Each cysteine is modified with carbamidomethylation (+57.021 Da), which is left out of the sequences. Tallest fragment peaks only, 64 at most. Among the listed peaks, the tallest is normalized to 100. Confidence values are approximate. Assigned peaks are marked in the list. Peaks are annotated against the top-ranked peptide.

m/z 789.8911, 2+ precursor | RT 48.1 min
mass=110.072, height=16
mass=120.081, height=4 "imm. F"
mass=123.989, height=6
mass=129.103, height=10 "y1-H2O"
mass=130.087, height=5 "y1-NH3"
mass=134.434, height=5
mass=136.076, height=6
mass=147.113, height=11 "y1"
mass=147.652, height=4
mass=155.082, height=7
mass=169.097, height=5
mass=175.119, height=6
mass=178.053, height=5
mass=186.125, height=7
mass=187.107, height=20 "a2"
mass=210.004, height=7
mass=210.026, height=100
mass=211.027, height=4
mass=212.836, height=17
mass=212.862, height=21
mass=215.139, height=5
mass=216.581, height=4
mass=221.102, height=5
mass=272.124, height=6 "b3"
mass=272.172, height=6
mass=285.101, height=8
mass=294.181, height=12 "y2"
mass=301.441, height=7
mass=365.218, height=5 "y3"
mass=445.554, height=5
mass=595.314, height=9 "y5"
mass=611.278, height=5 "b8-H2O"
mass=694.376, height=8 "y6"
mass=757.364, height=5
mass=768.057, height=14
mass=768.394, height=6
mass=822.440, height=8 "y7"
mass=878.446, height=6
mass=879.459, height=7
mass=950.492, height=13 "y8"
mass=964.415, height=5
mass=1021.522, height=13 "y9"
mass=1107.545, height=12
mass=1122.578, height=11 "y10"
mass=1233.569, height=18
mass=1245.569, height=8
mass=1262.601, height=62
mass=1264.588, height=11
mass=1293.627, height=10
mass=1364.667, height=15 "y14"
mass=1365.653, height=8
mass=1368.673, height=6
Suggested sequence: DVGGGATAQQVTEAFK
Probability: 0.99
Also possible: none in contention
Mass error: -0.6 ppm
Matched intensity: 26%
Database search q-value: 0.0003
Species: Danio rerio
Peptide ends: one end was not made by the enzyme
Residues the ladder does not order: D1-V2, G4-A6, T12-E13

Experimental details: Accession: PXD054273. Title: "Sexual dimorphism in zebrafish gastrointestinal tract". This sample is of Danio rerio origin. The sample: material: gastrointestinal tract. Peptides were generated by digestion with trypsin. The spectra come from Q Exactive HF, and fragmentation was by HCD.